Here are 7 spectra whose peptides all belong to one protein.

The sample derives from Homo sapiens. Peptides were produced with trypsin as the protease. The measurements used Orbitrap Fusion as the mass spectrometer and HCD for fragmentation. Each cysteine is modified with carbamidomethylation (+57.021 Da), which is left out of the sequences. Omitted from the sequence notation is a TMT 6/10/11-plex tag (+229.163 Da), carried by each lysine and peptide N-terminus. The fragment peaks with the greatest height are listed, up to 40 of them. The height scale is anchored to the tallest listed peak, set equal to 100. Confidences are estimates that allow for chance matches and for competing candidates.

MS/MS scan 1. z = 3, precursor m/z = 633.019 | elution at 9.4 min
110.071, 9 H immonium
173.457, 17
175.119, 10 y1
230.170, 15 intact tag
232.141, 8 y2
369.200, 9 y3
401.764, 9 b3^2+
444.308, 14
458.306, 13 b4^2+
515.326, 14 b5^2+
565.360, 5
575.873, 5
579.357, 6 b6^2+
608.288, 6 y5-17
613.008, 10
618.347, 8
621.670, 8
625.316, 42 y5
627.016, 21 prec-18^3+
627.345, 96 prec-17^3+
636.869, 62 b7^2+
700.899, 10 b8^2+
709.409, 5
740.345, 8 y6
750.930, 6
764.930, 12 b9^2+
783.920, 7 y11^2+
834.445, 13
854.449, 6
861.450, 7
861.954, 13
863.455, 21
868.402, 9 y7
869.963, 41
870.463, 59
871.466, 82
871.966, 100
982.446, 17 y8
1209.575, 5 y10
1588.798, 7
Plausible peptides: {"TKNLNQDQQHGR": "almost certain, 99%"}

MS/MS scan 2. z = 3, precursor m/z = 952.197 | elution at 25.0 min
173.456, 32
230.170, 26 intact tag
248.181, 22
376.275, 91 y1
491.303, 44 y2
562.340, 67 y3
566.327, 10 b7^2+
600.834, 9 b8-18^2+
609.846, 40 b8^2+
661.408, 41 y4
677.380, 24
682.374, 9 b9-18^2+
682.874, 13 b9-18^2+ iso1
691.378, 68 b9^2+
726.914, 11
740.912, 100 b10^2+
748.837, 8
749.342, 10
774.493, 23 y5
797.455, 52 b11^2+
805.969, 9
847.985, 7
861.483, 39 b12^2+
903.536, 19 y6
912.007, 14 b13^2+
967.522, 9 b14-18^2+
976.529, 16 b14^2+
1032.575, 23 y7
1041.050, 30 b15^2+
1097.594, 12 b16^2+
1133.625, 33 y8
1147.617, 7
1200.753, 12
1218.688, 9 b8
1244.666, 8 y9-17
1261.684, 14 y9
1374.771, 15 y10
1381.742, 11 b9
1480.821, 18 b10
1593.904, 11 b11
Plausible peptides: {"KQGGSQSSYVLQTEELVAN[Deamidated]K": "almost certain, 99%"}

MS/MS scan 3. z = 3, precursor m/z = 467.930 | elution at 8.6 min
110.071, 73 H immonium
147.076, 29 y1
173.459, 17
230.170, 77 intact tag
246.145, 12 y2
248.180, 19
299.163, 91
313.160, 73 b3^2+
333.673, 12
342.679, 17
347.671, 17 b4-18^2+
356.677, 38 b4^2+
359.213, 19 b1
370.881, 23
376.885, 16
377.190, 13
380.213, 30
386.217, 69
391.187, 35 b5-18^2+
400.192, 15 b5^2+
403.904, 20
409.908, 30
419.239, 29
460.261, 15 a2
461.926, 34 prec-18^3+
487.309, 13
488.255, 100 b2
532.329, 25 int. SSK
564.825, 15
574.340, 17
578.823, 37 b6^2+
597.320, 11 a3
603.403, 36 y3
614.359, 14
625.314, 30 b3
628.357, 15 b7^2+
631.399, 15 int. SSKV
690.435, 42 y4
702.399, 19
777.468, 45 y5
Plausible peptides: {"EEHSSKVQ": "almost certain, 99%"}

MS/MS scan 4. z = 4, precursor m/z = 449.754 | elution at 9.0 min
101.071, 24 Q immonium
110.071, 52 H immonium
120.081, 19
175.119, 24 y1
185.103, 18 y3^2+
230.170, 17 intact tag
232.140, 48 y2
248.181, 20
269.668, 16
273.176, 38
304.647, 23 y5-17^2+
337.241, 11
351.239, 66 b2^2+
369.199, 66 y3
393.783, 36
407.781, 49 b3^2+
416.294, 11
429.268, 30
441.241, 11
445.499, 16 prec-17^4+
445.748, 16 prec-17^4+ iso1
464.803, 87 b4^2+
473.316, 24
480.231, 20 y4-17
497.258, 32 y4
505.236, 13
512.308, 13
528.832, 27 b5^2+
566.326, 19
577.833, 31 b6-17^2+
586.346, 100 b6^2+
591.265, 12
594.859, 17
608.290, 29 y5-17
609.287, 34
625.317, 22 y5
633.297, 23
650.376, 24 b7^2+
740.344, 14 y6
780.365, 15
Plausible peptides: {"KNLNQDQQHGR": "almost certain, 99%"}

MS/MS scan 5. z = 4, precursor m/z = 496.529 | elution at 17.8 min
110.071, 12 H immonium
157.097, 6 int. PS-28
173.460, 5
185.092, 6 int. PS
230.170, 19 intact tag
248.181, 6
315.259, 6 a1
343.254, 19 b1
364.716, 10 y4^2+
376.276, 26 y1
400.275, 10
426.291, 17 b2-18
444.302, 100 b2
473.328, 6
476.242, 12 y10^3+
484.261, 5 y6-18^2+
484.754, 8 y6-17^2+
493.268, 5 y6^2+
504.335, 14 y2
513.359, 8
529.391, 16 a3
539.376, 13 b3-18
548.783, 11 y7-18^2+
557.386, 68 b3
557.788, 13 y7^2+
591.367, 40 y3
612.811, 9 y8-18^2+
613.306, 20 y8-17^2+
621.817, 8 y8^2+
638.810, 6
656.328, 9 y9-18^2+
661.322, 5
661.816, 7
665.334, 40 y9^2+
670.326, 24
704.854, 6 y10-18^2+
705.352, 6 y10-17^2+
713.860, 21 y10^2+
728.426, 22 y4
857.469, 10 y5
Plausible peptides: {"ITIPSQEQEHSQK": "almost certain, 99%"}

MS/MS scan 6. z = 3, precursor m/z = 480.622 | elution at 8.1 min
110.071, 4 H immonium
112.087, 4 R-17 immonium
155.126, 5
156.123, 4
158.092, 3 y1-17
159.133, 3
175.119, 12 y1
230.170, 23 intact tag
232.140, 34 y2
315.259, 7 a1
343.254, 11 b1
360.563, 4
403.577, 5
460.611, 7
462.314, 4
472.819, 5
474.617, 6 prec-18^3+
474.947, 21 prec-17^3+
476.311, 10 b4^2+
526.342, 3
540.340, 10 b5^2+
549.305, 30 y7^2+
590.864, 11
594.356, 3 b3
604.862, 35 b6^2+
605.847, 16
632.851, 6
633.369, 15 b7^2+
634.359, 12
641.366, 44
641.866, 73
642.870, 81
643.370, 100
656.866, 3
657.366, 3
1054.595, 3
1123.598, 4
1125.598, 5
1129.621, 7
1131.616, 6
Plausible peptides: {"LHNKQEGR": "almost certain, 99%"}

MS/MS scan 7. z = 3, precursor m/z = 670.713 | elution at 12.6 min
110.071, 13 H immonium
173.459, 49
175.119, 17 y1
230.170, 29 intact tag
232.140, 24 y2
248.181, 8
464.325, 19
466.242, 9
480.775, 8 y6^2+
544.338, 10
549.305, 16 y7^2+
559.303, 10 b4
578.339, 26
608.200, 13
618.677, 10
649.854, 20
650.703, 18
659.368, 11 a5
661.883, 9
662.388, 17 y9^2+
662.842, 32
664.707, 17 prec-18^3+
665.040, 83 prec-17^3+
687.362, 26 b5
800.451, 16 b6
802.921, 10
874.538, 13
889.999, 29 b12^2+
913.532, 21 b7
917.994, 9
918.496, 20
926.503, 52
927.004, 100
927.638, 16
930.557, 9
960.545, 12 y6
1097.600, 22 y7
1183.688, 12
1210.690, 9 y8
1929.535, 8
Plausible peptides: {"GGSQQLLHNKQEGR": "almost certain, 99%"}

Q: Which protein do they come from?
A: Semenogelin-1 (SEMG1, P04279).

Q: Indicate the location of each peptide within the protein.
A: GGSQQLLHNKQEGR (101-114), LHNKQEGR (107-114), KQGGSQSSYVLQTEELVANK (186-205), EEHSSKVQ (228-235), TKNLNQDQQHGR (270-281), KNLNQDQQHGR (271-281), ITIPSQEQEHSQK (330-342).

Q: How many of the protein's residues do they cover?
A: Sequence coverage is 15% (67 of 462 residues).